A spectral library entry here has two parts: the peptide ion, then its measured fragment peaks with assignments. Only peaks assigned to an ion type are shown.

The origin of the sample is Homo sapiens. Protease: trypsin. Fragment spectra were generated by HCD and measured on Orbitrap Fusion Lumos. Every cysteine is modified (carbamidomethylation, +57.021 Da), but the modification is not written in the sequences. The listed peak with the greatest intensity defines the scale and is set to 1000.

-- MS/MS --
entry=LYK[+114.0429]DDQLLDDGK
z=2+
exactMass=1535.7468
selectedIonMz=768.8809
   ProductMz    Intensity          ion
     136.075          189        Imm-Y
     204.134          274           y2
     249.159          418           a2
     319.160          240           y3
     434.189          498           y4
     519.295          294           b3
     547.276          414           y5
     630.810          411        y10²⁺
     712.343          436        y11²⁺
    1018.472         1000           y9
    1260.600          389          y10
Posterior probability: 0.99